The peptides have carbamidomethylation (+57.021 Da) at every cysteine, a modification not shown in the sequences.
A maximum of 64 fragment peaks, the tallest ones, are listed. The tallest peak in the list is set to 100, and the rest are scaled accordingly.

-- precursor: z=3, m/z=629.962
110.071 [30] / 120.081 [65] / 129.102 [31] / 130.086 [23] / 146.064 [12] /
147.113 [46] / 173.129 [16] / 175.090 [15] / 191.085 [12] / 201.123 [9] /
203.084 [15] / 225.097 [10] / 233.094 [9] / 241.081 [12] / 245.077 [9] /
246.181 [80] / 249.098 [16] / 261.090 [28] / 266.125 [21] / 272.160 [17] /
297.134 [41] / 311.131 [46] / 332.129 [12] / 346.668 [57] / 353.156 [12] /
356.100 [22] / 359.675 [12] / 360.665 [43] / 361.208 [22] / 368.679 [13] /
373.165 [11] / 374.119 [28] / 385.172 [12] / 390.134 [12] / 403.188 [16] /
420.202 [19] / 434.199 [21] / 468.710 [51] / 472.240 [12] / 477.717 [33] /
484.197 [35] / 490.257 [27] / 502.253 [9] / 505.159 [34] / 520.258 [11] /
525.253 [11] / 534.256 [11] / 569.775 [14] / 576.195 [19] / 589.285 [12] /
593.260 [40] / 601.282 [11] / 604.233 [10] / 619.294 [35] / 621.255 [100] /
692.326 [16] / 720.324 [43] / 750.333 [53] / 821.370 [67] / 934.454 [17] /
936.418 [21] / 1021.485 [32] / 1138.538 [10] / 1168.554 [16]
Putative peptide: MSHQHVFSLAMEEDVK
Confidence: 99%
PTMs: none | Monoisotopic mass: 1886.8655 Da | Matched intensity: 81% | Neutral mass: 1886.864 Da | Stretches of unproven order: M1-Q4
Annotation: H immonium (110.071), F immonium (120.081), y1-18 (129.102), y1-17 (130.086), y1 (147.113), int(SL-28) (173.129), int(AM-28) (175.090), a2 (191.085), int(SL) (201.123), int(AM) (203.084), int(SH) (225.097), int(ME-28) (233.094), int(ED) (245.077), y2 (246.181), int(ME) (261.090), int(HQ) (266.125), int(SLA) (272.160), b5^2 (311.131), int(AME) (332.129), int(SHQ) (353.156), b6^2 (360.665), y3 (361.208), int(EED) (374.119), int(MEE) (390.134), b7^2 (434.199), b8-18^2 (468.710), y4-18 (472.240), b8^2 (477.717), b4 (484.197), int(HQHV) (502.253), int(MEED) (505.159), b9-18^2 (525.253), b9^2 (534.256), b10^2 (569.775), a5 (593.260), y5-18 (601.282), b5-17 (604.233), y5 (619.294), b5 (621.255), a6 (692.326), b6 (720.324), y6 (750.333), y7 (821.370), y8 (934.454), b8-18 (936.418), y9 (1021.485), b10 (1138.538), y10 (1168.554)

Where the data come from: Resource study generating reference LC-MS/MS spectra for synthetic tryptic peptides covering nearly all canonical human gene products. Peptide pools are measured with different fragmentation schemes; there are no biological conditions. The method of fragmentation was HCD. Source: synthetic peptides.